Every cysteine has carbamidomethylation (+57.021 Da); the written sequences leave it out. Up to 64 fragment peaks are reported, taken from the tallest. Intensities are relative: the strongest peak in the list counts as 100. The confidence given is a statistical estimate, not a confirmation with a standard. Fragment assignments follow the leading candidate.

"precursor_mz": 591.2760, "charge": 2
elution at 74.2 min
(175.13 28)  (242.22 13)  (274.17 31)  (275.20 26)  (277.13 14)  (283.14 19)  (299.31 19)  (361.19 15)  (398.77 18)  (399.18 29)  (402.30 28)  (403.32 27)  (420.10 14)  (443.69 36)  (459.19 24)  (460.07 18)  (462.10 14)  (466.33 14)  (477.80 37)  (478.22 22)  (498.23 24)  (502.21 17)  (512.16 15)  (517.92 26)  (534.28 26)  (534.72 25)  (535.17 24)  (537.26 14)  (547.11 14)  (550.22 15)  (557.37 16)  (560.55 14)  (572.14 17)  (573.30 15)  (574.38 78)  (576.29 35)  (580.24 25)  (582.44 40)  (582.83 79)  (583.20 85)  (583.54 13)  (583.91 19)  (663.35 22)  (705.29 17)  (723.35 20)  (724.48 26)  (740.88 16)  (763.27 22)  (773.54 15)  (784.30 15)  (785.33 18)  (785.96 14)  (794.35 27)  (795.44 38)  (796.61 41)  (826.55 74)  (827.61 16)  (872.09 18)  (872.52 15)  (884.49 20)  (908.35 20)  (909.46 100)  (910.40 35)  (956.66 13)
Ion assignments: 175.13 (y(1)); 274.17 (b(2)); 361.19 (y(2)); 459.19 (b(4)); 462.10 (y(3)); 534.72 (y(8)²⁺); 576.29 (y(4)); 582.44 (p-H2O²⁺); 723.35 (y(5)); 794.35 (y(6)); 908.35 (y(7))
Rank 1: LCNAFNTWR
Match probability: 0.99
Mods: only the fixed ones
Elemental formula: C52H76N16O14S
Error: -6.2 ppm
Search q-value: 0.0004
From protein: Aminopeptidase N (AB1Y20_008908, A0AB34K2L6)
Protein positions: 864-872
Precursor neutral mass: 1180.537 Da
Stretches of unproven order: none

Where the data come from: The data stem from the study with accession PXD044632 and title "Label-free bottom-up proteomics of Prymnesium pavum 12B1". Sample organism: Prymnesium parvum. Experimental condition: strain: 12B1; material: lyophilized cell pellet; extract: tryptic peptides (urea/SDS lysate). The digesting enzyme was trypsin. Spectra were recorded on Orbitrap Fusion using CID fragmentation. Expect fragment mass errors of up to 0.5 m/z.